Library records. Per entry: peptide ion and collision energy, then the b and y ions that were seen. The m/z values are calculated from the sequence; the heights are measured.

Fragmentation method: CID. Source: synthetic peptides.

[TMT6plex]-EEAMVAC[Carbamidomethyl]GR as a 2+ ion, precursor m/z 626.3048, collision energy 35
175.1190 1 y1
232.1404 10 y2
347.1622 2 y6++
359.2128 41 b1
382.6807 2 y7++
392.1711 10 y3
447.2020 6 y8++
463.2082 24 y4
488.2554 61 b2
559.2925 52 b3
562.2766 44 y5
690.3330 93 b4
693.3171 32 y6
764.3542 83 y7
789.4014 100 b5
860.4385 89 b6
893.3968 69 y8
1020.4692 22 b7
1077.4906 23 b8

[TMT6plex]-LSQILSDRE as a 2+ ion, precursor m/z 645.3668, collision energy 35
304.1616 58 y2
343.2543 29 b1
366.6980 2 y6++
419.1885 2 y3
430.2863 12 b2
474.2433 1 y8++
506.2205 14 y4
558.3448 68 b3
571.8402 100 b8++
619.3046 24 y5
671.4290 50 b4
732.3887 13 y6
784.5130 58 b5
860.4472 8 y7
871.5450 17 b6
947.4792 55 y8
986.5720 100 b7

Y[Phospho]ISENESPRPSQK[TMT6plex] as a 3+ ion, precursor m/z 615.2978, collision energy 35
344.7132 6 y4++
357.1210 8 b2
376.2757 4 y1
422.7637 2 y5++
444.1530 4 b3
471.2901 20 y6++
504.3343 1 y2
514.8062 33 y7++
573.1956 7 b4
579.3275 16 y8++
591.3663 4 y3
627.2635 3 b10++
636.3489 26 y9++
670.7795 1 b11++
687.2385 2 b5
688.4191 3 y4
700.8702 12 y10++
734.8088 5 b12++
744.3862 100 y11++
800.9282 1 y12++
816.2811 7 b6
903.3132 3 b7
1000.3659 2 b8
1156.4670 2 b9

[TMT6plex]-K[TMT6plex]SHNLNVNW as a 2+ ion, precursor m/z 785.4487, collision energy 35
319.1401 1 y2
463.2846 8 b4++
519.8267 10 b5++
532.2514 3 y4
576.8481 38 b6++
587.4281 6 b1
626.3823 47 b7++
645.3355 1 y5
674.4601 10 b2
683.4038 100 b8++
759.3784 2 y6
811.5190 4 b3
896.4373 1 y7
925.5620 3 b4
983.4694 2 y8
1038.6460 11 b5
1152.6890 2 b6
1251.7573 2 b7

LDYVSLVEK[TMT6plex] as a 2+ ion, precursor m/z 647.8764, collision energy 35
359.2390 1 y4++
376.2757 33 y1
392.1816 11 b3
402.7551 2 y5++
452.2893 1 y6++
491.2500 13 b4
505.3183 100 y2
533.8209 22 y7++
578.2820 9 b5
591.3344 6 y8++
604.3867 73 y3
691.3661 29 b6
717.4708 18 y4
790.4345 43 b7
804.5028 37 y5
903.5712 6 y6
919.4771 15 b8

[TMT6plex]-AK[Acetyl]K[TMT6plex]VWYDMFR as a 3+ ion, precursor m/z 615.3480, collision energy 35
301.2073 1 b1
414.7890 6 b3++
453.2278 29 y3
464.3232 6 b4++
471.3128 2 b2
557.3629 9 b5++
568.2548 1 y4
638.8945 5 b6++
687.3655 3 y8++
696.4080 100 b7++
731.3181 2 y5
761.9282 16 b8++
772.4183 5 y9++
835.4625 7 b9++
917.3975 3 y6
1016.4658 1 y7

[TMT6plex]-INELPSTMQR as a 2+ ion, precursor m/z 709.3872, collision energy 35
303.1775 2 y2
343.2543 27 b1
360.1789 2 y6++
434.2180 6 y3
457.2972 18 b2
535.2657 4 y4
586.3398 100 b3
622.2977 6 y5
699.4238 74 b4
719.3505 67 y6
796.4766 3 b5
832.4346 73 y7
883.5087 10 b6
961.4772 18 y8
984.5563 16 b7
1075.5200 75 y9
1115.5968 15 b8
1243.6554 24 b9

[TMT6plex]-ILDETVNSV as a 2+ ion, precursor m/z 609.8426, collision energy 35
205.1183 11 y2
319.1612 32 y3
343.2543 5 b1
418.2296 5 y4
456.3383 5 b2
519.2773 5 y5
571.3653 3 b3
700.4079 11 b4
763.3469 3 y7
801.4556 24 b5
900.5240 100 b6
1014.5669 32 b7

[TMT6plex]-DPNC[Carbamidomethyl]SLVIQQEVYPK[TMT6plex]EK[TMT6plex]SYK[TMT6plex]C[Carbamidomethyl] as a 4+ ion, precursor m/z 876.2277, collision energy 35
345.1971 22 b1
393.7045 1 y4++
442.2499 4 b2
536.3064 3 y2
543.9916 1 y7+++
556.2928 6 b3
572.3334 9 y5++
576.3425 18 y8+++
630.6969 14 y9+++
636.8547 3 y6++
663.7197 18 y10+++
699.3697 5 y3
706.7339 5 y11+++
716.3235 9 b4
749.4201 18 y12+++
786.4017 65 y4
792.1063 18 y13+++
803.3555 26 b5
815.4837 15 y7++
829.8010 31 y14+++
862.8238 11 y15+++
864.0101 47 y8++
900.5185 8 y16+++
906.1697 8 b17+++
916.4396 52 b6
929.5292 7 y17+++
935.1804 5 b18+++
945.5417 95 y9++
982.8727 6 y18+++
989.5349 4 b19+++
995.0759 47 y10++
1015.5080 73 b7
1020.8870 3 y19+++
1053.2379 20 y20+++
1059.5973 68 y11++
1108.6208 2 b20+++
1115.6007 100 b15++
1123.6266 58 y12++
1128.5920 40 b8
1143.6597 6 y5
1180.1221 22 b16++
1187.6559 43 y13++
1244.1979 50 y14++
1256.6506 11 b9
1272.7023 2 y6
1293.7321 14 y15++
1384.7092 3 b10
1393.7902 2 y17++
1513.7518 3 b11
1612.8202 2 b12
1727.0129 3 y8
1775.8835 2 b13
1890.0762 1 y9

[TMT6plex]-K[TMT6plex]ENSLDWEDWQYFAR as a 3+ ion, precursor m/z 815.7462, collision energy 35
358.7390 3 b2++
393.2245 1 y3
415.7604 8 b3++
459.2765 8 b4++
493.2299 2 y7++
515.8185 13 b5++
556.2878 6 y4
557.7513 3 y8++
573.3320 88 b6++
587.4281 3 b1
650.7909 3 y9++
666.3716 5 b7++
684.3464 7 y5
708.3044 3 y10++
716.4707 5 b2
730.8929 20 b8++
764.8464 3 y11++
788.4064 100 b9++
830.5136 2 b3
870.4257 39 y6
881.4460 4 b10++
917.5457 1 b4
929.9052 1 y14++
945.4753 14 b11++
985.4526 13 y7
1027.0070 9 b12++
1030.6298 2 b5
1100.5413 6 b13++
1114.4952 8 y8
1136.0598 6 b14++
1145.6566 30 b6
1300.5746 26 y9
1415.6014 5 y10
1615.7175 2 y12

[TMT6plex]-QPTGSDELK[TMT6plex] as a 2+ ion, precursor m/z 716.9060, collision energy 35
358.2288 43 b1
376.2757 13 y1
455.2816 1 b2
489.3598 11 y2
538.2953 6 y8++
556.3292 1 b3
613.3507 2 b4
618.4024 33 y3
700.3827 7 b5
733.4293 1 y4
815.4097 27 b6
820.4614 2 y5
877.4828 8 y6
944.4523 9 b7
978.5305 3 y7
1057.5364 12 b8
1075.5833 100 y8

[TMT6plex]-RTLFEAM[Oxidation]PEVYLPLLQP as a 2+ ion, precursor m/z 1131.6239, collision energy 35
567.3501 4 y5
600.4031 2 b3
660.8446 2 b9++
680.4341 1 y6
710.3788 2 b10++
747.4715 1 b4
791.9105 9 b11++
848.4525 20 b12++
876.5141 4 b5
896.9789 3 b13++
947.5512 3 b6
953.5209 25 b14++
1010.0629 19 b15++
1071.6085 2 y9
1074.0923 100 b16++
1094.5865 8 b7
1168.6613 1 y10
1320.6819 2 b9
1419.7504 4 b10
1582.8137 4 b11
1695.8977 15 b12
1906.0345 1 b14

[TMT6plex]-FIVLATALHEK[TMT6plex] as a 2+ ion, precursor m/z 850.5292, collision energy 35
376.2757 85 y1
377.2386 57 b1
490.3227 60 b2
499.7953 2 y7++
505.3183 55 y2
556.3373 4 y8++
589.3911 66 b3
598.3737 6 b9++
605.8715 6 y9++
642.3773 80 y3
662.4135 15 y10++
702.4752 69 b4
755.4613 56 y4
773.5123 78 b5
826.4984 46 y5
874.5599 28 b6
927.5461 100 y6
945.5970 27 b7
998.5832 58 y7
1058.6812 55 b8
1111.6672 56 y8
1195.7400 27 b9
1210.7357 60 y9
1323.8197 53 y10
1324.7826 47 b10

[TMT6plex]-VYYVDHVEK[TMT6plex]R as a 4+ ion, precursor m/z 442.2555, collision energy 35
175.1190 6 y1
266.6920 60 y2++
299.8538 61 y5+++
329.2386 11 b1
331.2133 14 y3++
338.1961 19 y6+++
371.2189 19 y7+++
380.7476 41 y4++
425.5733 19 y8+++
449.2770 70 y5++
479.9278 1 y9+++
492.3019 56 b2
503.7634 18 b6++
506.7905 100 y6++
531.3010 14 b9+++
532.3768 7 y2
553.2976 5 b7++
556.3247 35 y7++
617.8189 24 b8++
637.8564 8 y8++
655.3653 66 b3
719.3880 4 y9++
754.4337 7 b4
869.4606 15 b5